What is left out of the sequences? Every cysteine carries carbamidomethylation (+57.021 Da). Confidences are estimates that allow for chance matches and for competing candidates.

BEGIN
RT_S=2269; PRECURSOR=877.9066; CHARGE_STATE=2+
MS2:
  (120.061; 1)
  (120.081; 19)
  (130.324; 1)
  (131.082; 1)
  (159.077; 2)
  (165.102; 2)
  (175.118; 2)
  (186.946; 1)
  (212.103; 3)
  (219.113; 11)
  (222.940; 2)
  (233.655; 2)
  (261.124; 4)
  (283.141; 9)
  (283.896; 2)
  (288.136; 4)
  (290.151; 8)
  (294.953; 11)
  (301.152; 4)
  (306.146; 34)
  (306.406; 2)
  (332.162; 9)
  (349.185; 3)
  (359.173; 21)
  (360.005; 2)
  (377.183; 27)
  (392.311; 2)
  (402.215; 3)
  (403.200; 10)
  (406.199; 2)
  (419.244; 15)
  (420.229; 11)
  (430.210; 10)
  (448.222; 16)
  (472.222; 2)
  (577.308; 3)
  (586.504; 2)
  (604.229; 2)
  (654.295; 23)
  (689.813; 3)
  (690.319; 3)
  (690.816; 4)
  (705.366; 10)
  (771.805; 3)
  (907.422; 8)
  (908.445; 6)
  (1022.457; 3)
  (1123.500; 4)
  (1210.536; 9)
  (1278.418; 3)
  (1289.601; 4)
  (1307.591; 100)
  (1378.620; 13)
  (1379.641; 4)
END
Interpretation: SAFAAPSTDSDQGTPFR
Match probability: 0.99
PTMs: none
Calculated mass: 1753.7907 Da
Explained intensity: 79%
Matched peaks: [(120.081, "imm F"), (131.082, "a2"), (159.077, "b2"), (175.118, "y1"), (219.113, "int. AF"), (288.136, "b3-H2O"), (290.151, "int. AFA"), (306.146, "b3"), (349.185, "a4"), (359.173, "b4-H2O"), (377.183, "b4"), (402.215, "y3-NH3"), (403.200, "int. GTPF"), (419.244, "y3"), (430.210, "b5-H2O"), (448.222, "b5"), (577.308, "y5"), (654.295, "y12^2"), (689.813, "y13^2"), (690.319, "y13^2 isotope"), (690.816, "y13^2 2nd isotope"), (705.366, "y6"), (907.422, "y8"), (1022.457, "y9"), (1123.500, "y10"), (1210.536, "y11"), (1307.591, "y12"), (1378.620, "y13")]

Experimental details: The sample was sourced from Homo sapiens. The digesting enzyme was trypsin. Method used for fragmentation: HCD.